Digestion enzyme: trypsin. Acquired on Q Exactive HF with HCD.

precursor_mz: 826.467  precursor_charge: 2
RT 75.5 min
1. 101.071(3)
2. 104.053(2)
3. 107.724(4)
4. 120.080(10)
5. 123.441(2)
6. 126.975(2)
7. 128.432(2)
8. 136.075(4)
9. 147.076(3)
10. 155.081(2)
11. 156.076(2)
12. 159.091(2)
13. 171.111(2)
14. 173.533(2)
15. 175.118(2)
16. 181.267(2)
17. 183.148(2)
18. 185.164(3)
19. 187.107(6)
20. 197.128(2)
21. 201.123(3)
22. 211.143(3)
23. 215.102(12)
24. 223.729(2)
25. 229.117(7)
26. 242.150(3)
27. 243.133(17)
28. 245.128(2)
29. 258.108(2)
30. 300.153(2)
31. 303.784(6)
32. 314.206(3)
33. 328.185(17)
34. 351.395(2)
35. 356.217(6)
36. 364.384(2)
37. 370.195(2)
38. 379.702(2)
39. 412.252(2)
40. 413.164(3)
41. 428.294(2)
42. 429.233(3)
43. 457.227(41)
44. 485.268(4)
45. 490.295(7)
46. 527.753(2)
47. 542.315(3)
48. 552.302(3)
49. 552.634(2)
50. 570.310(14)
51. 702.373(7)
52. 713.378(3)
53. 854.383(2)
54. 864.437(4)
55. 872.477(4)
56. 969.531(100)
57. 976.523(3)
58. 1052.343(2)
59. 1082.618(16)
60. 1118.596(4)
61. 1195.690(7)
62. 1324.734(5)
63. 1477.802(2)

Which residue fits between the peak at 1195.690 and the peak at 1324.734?
Between the peaks lies a gap of 129.044, matching glutamate (E), for which the residue mass is 129.043.

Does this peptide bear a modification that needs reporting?
The answer is no.

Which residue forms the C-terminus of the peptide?
Arginine, i.e. R.

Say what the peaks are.
  175.118 y1+
  490.295 y4+
  702.373 y6+
  872.477 y8+
  969.531 y9+
  485.268 y9++
  1082.618 y10+
  1195.690 y11+
  1324.734 y12+
  215.102 b2+
  328.185 b3+
  457.227 b4+
  570.310 b5+
  1477.802 b14+
  552.302 b5-H2O+
  187.107 a2+
  429.233 a4+
  542.315 a5+
  155.081 PG internal
  171.111 GL internal
  183.148 IP-CO internal
  201.123 DL-CO internal
  211.143 IP internal
  229.117 DL internal
  243.133 IE internal
  356.217 IEI internal

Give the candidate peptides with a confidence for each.
DVIEIIPGLPDLTTR
Confidence in the match: secure